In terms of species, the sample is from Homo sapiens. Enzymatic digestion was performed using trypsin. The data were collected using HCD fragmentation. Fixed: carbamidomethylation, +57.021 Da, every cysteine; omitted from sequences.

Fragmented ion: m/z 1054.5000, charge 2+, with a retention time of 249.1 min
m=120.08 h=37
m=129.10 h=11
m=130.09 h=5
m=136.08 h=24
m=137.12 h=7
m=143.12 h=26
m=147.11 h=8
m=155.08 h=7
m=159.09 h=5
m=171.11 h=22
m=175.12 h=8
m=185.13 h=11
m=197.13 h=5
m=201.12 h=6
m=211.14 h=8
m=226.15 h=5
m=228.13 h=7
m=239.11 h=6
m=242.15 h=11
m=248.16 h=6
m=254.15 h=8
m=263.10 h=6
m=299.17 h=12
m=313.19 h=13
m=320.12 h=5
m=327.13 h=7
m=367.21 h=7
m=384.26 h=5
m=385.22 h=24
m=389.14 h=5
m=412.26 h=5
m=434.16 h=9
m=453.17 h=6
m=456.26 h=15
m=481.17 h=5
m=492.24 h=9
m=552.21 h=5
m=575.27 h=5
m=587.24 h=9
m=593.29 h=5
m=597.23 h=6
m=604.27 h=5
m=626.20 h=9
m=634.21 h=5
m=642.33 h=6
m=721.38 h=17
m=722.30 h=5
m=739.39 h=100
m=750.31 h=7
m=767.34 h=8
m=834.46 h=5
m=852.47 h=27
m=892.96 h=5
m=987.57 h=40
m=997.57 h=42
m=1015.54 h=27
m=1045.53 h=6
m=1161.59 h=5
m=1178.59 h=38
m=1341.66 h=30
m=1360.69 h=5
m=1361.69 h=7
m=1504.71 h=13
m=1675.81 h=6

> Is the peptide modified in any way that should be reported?
No reportable modification.

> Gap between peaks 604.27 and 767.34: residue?
The spacing of 163.07 matches tyrosine (Y), whose residue mass is 163.06.

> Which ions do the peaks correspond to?
120.08: Imm-F | 129.10: y1-H2O | 130.09: y1-NH3 | 136.08: Imm-Y | 143.12: a2 | 147.11: y1 | 159.09: Imm-W | 171.11: b2 | 211.14: internal LP | 239.11: internal HT | 248.16: y2 | 263.10: internal FD | 320.12: internal FDG | 327.13: internal YY | 367.21: y3-H2O | 385.22: y3 | 434.16: internal FDGN | 456.26: y4 | 492.24: internal PWAH | 587.24: b6-NH3 | 593.29: internal PWAHT | 604.27: b6 | 642.33: y5 | 721.38: y6-H2O | 739.39: y6 | 750.31: b7-NH3 | 767.34: b7 | 834.46: y7-H2O | 852.47: y7 | 1015.54: y8 | 1161.59: y9-NH3 | 1178.59: y9 | 1341.66: y10 | 1504.71: y11 | 1675.81: y13

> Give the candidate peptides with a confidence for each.
AVFDGNYYYYLPWAHTK (99%)